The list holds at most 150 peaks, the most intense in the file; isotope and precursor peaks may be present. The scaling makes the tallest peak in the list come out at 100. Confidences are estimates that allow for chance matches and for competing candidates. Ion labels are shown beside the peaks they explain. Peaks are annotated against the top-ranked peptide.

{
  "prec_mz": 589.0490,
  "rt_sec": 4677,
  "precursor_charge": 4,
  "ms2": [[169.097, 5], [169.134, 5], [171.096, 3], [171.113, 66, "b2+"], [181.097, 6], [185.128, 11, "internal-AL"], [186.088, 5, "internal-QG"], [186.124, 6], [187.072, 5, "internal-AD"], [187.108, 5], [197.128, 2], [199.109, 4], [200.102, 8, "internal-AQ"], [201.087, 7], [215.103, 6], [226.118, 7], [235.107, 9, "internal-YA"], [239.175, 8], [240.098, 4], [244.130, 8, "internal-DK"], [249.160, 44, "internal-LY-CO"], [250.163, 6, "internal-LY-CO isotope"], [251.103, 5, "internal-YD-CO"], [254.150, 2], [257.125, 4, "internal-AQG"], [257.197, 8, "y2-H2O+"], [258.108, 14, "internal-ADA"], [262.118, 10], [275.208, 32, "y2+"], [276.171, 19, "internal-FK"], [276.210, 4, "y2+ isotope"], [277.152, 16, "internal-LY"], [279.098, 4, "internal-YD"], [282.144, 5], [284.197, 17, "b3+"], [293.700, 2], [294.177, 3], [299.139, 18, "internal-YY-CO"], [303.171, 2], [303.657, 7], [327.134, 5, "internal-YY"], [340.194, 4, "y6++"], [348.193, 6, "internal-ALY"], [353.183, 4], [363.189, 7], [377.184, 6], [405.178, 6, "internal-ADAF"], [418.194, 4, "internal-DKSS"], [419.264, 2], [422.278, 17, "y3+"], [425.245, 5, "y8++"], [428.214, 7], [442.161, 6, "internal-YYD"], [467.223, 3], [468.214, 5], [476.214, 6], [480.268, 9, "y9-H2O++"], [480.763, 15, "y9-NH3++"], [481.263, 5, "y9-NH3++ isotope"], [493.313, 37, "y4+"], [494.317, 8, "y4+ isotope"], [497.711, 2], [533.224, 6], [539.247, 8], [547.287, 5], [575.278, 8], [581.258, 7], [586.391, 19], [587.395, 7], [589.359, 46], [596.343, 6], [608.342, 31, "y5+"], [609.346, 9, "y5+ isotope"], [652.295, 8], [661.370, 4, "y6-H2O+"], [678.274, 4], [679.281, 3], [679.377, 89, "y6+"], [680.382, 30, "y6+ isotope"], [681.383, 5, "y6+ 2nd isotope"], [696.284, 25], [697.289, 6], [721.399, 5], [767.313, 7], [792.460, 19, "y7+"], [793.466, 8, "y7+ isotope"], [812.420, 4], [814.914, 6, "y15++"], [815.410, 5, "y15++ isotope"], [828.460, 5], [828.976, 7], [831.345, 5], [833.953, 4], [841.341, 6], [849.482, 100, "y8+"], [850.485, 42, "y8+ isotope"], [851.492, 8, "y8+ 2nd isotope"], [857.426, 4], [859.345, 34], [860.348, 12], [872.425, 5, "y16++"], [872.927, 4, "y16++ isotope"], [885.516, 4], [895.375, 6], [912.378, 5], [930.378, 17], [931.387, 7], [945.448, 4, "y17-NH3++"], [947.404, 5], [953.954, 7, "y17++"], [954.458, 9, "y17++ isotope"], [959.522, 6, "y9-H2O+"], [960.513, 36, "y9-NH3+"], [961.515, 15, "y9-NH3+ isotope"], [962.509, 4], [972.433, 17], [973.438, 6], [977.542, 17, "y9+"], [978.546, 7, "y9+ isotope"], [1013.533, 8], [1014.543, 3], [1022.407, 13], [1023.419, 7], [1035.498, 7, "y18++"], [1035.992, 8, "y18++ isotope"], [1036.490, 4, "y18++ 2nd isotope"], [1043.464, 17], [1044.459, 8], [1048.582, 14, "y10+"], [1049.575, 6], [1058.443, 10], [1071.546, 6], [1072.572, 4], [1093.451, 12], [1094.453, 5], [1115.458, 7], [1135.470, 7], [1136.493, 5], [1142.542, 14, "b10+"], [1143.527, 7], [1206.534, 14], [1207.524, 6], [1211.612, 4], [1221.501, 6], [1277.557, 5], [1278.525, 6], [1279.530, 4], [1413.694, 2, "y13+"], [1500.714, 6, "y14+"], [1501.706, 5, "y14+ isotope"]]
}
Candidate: VALYYDKSSDYAQGIADAFKK
Match confidence: 0.99
Modified residues: none | Calculated monoisotopic mass: 2352.1638 Da | Bonds covered: 17 of 20 | Protein match: ABC transporter substrate-binding protein (IGS65_000420, A0AAX1K2I9) | Neutral mass: 2352.167 Da | Order taken from the database: V1-A2, S9-D10

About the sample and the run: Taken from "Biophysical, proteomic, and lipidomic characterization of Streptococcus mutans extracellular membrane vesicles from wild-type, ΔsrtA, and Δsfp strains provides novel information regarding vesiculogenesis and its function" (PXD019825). Taxon: Streptococcus mutans serotype C. Sample conditions: material: cytoplasmic membrane; medium: Terleckyj defined medium; genotype: wild type. Peptides were produced with trypsin as the protease. These spectra were measured on Q Exactive HF.